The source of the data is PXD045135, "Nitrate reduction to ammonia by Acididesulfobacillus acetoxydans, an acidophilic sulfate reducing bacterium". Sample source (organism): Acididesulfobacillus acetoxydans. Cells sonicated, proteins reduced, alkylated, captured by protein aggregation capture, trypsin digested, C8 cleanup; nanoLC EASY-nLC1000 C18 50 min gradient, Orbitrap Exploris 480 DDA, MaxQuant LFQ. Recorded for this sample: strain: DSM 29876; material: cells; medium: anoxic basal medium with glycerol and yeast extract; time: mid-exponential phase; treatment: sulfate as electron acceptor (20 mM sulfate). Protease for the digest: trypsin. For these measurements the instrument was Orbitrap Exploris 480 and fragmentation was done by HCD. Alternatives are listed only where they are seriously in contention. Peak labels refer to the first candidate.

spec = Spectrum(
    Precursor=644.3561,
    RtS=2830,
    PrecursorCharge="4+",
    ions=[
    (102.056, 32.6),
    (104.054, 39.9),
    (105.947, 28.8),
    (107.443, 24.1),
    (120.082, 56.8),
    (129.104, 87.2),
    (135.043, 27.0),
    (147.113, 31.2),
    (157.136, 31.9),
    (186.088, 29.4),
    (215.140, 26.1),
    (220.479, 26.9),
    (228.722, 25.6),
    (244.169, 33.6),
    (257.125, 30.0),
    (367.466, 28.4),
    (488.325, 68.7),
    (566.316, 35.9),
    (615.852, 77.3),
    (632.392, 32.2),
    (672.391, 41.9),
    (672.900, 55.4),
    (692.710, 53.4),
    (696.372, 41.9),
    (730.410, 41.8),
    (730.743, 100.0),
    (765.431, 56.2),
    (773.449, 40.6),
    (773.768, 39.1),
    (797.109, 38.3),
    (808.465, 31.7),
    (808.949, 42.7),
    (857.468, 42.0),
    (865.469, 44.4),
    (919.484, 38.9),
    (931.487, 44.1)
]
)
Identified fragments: 102.056 Imm-E; 104.054 Imm-M; 120.082 Imm-F; 129.104 y1-H2O; 147.113 y1; 244.169 y2; 488.325 b4; 566.316 y10^2+; 615.852 y11^2+; 672.391 y12^2+; 696.372 y19^3+; 865.469 y16^2+
Rank 1: KFLVPEMNSGQLVGEVERIFGPK 0.90
Mods: none
Chemical formula: C117H188N30O33S
Matched intensity: 39%
Source protein: 2-oxoglutarate synthase subunit KorA (DEACI_2105, A0A8S0W394)
Residues: 323-345
Species: Acididesulfobacillus acetoxydans
Observed mass: 2573.395 Da
Stretches of unproven order: K1-V4, P5-M7, N8-Q11, G14-G21